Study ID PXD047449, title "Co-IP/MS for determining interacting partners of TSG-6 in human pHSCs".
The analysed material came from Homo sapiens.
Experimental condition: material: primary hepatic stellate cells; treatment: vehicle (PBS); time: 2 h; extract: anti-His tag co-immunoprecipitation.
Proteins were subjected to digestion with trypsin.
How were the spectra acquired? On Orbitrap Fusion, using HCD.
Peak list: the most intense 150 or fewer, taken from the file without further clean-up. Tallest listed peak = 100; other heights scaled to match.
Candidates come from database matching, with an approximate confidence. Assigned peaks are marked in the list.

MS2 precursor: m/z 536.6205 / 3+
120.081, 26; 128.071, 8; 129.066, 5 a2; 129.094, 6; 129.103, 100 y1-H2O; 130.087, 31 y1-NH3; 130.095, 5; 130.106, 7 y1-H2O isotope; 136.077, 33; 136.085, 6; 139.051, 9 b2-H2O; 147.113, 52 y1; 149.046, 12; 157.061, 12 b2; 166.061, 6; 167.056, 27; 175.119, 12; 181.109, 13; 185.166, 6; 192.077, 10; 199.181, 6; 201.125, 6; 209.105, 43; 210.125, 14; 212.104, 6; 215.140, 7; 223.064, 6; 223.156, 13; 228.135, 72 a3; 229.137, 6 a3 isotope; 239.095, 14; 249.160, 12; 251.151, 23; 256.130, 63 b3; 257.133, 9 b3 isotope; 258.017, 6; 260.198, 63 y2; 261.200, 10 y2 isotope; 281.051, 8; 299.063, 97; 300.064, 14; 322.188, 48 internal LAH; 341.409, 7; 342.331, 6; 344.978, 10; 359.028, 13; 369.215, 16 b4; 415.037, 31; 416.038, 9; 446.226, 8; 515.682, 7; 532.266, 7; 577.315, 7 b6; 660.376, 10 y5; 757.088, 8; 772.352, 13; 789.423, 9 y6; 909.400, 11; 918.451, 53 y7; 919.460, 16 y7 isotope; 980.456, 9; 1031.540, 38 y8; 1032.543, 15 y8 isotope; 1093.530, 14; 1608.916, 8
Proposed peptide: (fo)-AGVLAHLEEERDLK
Estimated confidence: very likely, 90%
Mods: formylation on the N-terminus | Mass error: +5.1 ppm | Share of listed intensity explained: 52% | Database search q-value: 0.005